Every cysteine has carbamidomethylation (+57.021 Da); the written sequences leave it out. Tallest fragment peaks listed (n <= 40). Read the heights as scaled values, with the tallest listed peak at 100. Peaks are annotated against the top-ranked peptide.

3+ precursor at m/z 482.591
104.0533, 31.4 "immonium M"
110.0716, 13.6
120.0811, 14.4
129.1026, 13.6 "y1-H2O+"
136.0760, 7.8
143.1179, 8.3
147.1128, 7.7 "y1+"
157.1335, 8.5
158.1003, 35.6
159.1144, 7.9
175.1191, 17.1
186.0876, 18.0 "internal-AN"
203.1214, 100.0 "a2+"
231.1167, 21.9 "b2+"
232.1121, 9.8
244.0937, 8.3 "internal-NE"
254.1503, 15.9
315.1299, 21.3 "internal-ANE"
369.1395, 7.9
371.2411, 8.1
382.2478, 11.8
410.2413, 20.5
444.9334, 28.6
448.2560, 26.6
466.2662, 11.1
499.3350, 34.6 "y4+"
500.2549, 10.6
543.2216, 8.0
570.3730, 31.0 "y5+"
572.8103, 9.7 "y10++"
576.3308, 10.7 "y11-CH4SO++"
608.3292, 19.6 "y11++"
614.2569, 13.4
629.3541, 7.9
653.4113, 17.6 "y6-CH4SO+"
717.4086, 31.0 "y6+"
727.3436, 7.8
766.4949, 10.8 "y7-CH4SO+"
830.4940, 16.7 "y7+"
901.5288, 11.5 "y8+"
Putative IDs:
- MVANEALM(ox)APVRK, 99%
Modified residues: oxidation on M8
Elemental formula: C61H108N18O18S2
Source protein: Oxidoreductase, short-chain dehydrogenase/reductase (FRAAL4026, Q0RIK0)
Neutral mass: 1444.751 Da
Residues whose order the peaks leave open: M1-V2, N4-E5, P10-R12

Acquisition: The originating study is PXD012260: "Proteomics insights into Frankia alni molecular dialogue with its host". The sample analysed here came from Frankia alni ACN14a. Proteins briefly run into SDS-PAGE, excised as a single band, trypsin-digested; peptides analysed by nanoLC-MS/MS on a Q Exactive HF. Conditions of this sample: strain: ACN14a. Peptides were generated by digestion with trypsin.